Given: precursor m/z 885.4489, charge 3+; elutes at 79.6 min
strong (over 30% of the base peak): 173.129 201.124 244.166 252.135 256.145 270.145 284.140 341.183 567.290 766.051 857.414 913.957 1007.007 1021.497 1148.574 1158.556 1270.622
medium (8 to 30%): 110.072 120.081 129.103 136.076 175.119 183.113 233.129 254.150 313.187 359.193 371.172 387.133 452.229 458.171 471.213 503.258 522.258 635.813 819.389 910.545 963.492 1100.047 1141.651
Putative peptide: VTSAPWSVIDQQAIHPELN(+0.98)GATYR (confidence 90%)
Mods: deamidation on N19
Chemical formula: C118H180N32O38
Cleavages seen: 11 of 23
From protein: C-terminal-binding protein 2 (CTBP2, P56545)
Peak identities: y1 +R (175.119); y5 (567.290); y9 (1021.497); y10 +H (1158.556); y15²⁺ (857.414); y16²⁺ +I (913.957); y17²⁺ +V (963.492); y18²⁺ +S (1007.007); y19²⁺ +W (1100.047); y20²⁺ +P (1148.574); b2 +VT (201.124); b4 +SA (359.193); b2-H2O (183.113); b3-H2O (270.145); b4-H2O (341.183); a2 (173.129); PW-CO internal (256.145); PW internal (284.140); QAI internal (313.187); PWS internal (371.172); immonium H (110.072); immonium Y (136.076)

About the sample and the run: Organism of origin: Homo sapiens. Recorded for this sample: material: bladder tissue; method: LC-MS/MS, Q Exactive HF. The technique used to fragment the peptides was HCD.